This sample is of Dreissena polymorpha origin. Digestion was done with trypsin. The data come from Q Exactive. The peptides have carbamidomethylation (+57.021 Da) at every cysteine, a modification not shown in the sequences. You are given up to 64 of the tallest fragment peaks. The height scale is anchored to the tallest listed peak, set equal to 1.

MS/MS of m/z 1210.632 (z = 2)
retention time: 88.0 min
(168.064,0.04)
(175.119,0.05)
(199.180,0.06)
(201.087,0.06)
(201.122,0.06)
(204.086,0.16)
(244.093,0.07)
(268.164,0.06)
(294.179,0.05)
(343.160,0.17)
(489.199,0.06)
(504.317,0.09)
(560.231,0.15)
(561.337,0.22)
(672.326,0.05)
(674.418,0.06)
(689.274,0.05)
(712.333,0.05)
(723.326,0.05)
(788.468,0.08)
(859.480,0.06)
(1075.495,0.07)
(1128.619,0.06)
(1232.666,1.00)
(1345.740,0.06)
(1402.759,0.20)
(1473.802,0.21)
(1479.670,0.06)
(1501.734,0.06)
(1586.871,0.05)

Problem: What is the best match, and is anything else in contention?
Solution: QDVYAEQLAGIPEFANLGPLFK
Match confidence: 0.99
Next best: n/a

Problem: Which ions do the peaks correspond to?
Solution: 201.087 -> internal-AE | 244.093 -> b2 | 268.164 -> internal-GIP | 294.179 -> y2 | 343.160 -> b3 | 489.199 -> b4-NH3 | 504.317 -> y4 | 560.231 -> b5-NH3 | 561.337 -> y5 | 674.418 -> y6 | 689.274 -> b6-NH3 | 788.468 -> y7 | 1075.495 -> b10 | 1232.666 -> y11 | 1345.740 -> y12 | 1402.759 -> y13 | 1473.802 -> y14 | 1586.871 -> y15

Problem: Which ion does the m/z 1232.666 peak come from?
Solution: The ion observed at m/z 1232.666 is y11. It represents the last 11 residues (PEFANLGPLFK), charge 1+.

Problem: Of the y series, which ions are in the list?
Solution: y2, y4, y5, y6, y7, y11, y12, y13, y14 and y15.

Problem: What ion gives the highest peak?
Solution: It is y11 at m/z 1232.666: the last 11 residues (PEFANLGPLFK), charge 1+.

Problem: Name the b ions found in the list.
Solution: b2, b3 and b10.